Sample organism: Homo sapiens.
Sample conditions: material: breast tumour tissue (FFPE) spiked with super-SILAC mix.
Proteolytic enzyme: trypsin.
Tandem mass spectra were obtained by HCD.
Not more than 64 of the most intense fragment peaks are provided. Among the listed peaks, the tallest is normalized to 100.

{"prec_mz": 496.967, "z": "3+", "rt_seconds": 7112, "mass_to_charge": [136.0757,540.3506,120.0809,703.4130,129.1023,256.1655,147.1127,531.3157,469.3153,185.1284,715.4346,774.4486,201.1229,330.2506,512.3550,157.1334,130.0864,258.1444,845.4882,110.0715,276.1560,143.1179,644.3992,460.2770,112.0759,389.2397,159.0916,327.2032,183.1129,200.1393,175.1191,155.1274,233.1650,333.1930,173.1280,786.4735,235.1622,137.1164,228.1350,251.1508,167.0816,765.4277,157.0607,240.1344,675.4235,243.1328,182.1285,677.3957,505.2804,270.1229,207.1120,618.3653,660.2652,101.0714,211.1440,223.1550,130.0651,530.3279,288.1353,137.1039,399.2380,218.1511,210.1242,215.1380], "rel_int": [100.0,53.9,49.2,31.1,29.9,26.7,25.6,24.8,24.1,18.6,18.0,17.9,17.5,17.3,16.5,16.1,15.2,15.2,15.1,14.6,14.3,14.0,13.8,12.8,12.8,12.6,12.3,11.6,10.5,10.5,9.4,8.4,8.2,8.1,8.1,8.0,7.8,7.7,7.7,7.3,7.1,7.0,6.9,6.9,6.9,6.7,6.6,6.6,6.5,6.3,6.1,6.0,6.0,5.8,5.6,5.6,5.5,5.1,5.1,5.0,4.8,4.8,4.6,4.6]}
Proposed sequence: [Acetyl]-KVAKAYAALAALEK, probability 0.65 or KVAK[Acetyl]AYAALAALEK, probability 0.35
Taxon: Homo sapiens
Annotated peaks, assuming the first:
mz,ion
147.11,y1
276.16,y2
389.24,y3
460.28,y4
531.32,y5
644.40,y6
715.43,y7
786.47,y8
469.32,b4
235.16,b4++
540.35,b5
703.41,b6
774.45,b7
845.49,b8
129.10,y1-H2O
130.09,y1-NH3
258.14,y2-H2O
143.12,a1
512.36,a5
675.42,a6
157.13,internal AL-CO
185.13,internal AL
200.14,internal AK
215.14,internal LE-CO
243.13,internal LE
256.17,internal AAL
327.20,internal AALA
136.08,imm Y